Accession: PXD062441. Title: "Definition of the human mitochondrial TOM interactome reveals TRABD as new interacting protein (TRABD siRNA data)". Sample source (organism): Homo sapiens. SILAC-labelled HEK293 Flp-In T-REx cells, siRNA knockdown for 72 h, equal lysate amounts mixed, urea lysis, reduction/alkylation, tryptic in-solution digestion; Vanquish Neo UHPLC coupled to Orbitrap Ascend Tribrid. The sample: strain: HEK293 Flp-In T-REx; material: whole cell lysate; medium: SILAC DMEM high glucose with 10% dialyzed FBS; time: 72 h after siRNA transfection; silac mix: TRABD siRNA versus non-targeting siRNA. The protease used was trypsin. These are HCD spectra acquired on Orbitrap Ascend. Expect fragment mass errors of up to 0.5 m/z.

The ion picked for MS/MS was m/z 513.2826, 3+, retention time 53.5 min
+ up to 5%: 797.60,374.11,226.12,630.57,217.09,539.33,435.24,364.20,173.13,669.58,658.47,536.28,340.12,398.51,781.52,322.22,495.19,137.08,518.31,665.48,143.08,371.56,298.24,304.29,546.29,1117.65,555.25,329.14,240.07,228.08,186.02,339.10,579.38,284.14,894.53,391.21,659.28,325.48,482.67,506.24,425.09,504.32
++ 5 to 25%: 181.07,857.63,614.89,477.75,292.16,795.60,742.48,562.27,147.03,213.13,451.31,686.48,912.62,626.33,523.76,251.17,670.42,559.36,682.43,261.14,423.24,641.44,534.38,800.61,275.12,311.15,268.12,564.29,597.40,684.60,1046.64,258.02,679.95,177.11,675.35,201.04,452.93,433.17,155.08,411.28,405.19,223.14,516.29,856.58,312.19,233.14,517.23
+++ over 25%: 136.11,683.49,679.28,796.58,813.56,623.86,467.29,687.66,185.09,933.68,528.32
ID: YQEALHLGSQLLR[Label:13C(6)15N(4)], 99%
Precursor error: -1.8 ppm; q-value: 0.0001; Source protein: 26S proteasome non-ATPase regulatory subunit 11 (PSMD11, O00231); Residues: 143-155; Observed mass: 1536.826 Da
Interpreted peaks:
  185.09 y(1)
  298.24 y(2)
  411.28 y(3)
  539.33 y(4)
  626.33 y(5)
  683.49 y(6)
  796.58 y(7)
  933.68 y(8)
  467.29 y(8)++
  1046.64 y(9)
  523.76 y(9)++
  1117.65 y(10)
  559.36 y(10)++
  623.86 y(11)++
  687.66 y(12)++
  292.16 b(2)
  742.48 b(6)
  912.62 b(8)
  614.89 y(11)-H2O++
  136.11 immonium Y
  684.60 y(6) isotope
  797.60 y(7) isotope